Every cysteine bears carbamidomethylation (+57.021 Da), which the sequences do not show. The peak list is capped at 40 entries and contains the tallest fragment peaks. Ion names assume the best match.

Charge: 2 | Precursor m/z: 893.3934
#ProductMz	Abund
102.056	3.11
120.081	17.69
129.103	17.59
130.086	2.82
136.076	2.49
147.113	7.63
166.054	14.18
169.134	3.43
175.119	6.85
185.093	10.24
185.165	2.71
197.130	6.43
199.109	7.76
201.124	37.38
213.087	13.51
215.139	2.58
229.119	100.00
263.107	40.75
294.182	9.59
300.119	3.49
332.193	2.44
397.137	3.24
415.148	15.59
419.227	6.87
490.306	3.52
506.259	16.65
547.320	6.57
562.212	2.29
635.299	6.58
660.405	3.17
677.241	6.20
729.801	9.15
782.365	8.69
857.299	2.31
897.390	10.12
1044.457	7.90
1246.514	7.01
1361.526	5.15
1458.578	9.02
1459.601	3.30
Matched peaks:
y1 +K 147.11
y3 +NA 332.19
y4 +S 419.23
y5 +S 506.26
y6 +E 635.30
y7 +F 782.37
y8 +D 897.39
y9 +F 1044.46
y11 +SD 1246.51
y12 +D 1361.53
y13 +P 1458.58
y13²⁺ 729.80
b2 +VE 229.12
y1-H2O 129.10
y1-NH3 130.09
a2 201.12
internal-PD-CO 185.09
internal-PD 213.09
internal-PDS 300.12
internal-PDSDF 562.21
internal-PDSDFD 677.24
immonium E 102.06
immonium F 120.08
Putative peptide: VEVPDSDFDFESSNAK
Reliability: 0.99
Error: -1.0 ppm
Bond coverage: 12 of 15
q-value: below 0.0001
Organism: Neurospora crassa

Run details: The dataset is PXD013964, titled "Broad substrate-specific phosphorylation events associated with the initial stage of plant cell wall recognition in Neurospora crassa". The sample originates from Neurospora crassa. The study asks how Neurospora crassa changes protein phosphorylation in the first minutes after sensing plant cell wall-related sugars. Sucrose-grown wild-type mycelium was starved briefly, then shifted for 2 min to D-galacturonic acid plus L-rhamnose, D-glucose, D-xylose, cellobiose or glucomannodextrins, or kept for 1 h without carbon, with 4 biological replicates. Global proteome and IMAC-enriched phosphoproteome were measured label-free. Sample conditions: strain: FGSC 2489; genotype: wild type; medium: Vogel's salts, pre-grown on 2% sucrose; treatment: D-xylose; dose: 2 mM; time: 2 minute. Digestion: trypsin. Tandem mass spectra were obtained on Q Exactive.